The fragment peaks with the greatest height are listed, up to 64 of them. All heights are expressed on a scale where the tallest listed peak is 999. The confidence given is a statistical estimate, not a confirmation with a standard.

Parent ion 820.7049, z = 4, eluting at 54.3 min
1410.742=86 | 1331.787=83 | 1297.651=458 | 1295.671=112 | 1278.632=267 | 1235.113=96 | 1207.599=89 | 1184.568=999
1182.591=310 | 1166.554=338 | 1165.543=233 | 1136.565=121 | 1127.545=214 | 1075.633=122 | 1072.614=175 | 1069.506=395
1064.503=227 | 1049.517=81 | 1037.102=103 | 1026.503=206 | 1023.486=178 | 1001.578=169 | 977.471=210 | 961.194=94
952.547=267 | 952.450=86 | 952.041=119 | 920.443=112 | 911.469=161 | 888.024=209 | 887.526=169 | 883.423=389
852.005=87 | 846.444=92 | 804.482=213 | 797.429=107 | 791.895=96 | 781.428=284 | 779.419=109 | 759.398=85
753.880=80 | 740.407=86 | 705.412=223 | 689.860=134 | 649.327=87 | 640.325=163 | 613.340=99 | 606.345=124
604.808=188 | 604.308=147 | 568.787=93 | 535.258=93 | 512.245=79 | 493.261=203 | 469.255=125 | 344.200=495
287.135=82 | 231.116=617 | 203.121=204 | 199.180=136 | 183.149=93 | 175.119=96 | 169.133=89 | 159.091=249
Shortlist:
* GAGTIDASHAAAIAAVEAATKAK(+57.02)ASAIVVITTSGK	0.35
Observed mass: 3278.790 Da
Peak assignments:
ion	m/z
b4+	287.135
y5+	493.261
b12++	512.245
b13++	568.787
b14++	604.308
b14++ isotope	604.808
y6+	606.345
y7+	705.412
b17++	753.880
y8+	804.482
y17++	852.005
y18++	887.526
y18++ isotope	888.024
y19++	952.041
b11+	952.450
y19++ isotope	952.547
y20++	1001.578
b12+	1023.486
y21++	1037.102
y22++	1072.614
y11+	1075.633
b13+	1136.565
b14+	1207.599
b15+	1278.632
y13+	1331.787

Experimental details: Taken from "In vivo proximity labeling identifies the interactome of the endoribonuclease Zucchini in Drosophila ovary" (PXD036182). Sample origin: Drosophila melanogaster. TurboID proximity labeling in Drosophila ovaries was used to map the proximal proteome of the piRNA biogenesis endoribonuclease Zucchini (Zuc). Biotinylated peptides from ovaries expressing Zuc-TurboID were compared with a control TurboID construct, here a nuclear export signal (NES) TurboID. Sample conditions: material: ovary; extract: streptavidin-enriched biotinylated peptides. Peptides were produced with trypsin as the protease. Mass spectrometer Orbitrap Eclipse, fragmentation HCD.